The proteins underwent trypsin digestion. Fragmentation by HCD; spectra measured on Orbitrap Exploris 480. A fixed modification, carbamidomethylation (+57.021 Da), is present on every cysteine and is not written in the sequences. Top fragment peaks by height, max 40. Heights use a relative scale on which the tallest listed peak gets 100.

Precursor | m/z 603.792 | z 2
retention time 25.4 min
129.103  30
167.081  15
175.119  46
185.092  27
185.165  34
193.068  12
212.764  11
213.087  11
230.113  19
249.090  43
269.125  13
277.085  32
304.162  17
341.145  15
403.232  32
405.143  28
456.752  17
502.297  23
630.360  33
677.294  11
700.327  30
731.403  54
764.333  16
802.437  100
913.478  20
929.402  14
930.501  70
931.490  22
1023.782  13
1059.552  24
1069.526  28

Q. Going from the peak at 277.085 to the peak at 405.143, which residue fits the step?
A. The residue mass of glutamine (Q) is 128.059, which matches the gap of 128.058.

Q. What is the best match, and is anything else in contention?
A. M[Oxidation]EQATQVVER (99%)

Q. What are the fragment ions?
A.
175.119 → y1
213.087 → b2-CH4SO
230.113 → internal-TQ
249.090 → a2
277.085 → b2
304.162 → y2
341.145 → b3-CH4SO
403.232 → y3
405.143 → b3
456.752 → y8-H2O^2
502.297 → y4
630.360 → y5
731.403 → y6
802.437 → y7
913.478 → y8-NH3
930.501 → y8
1059.552 → y9

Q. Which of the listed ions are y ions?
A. y1, y2, y3, y4, y5, y6, y7, y8 and y9.

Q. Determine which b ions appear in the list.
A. b2 and b3.

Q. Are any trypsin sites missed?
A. Zero.

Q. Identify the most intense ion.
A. The ion observed at m/z 802.437 is y7. It represents the last 7 residues (ATQVVER), charge 1+.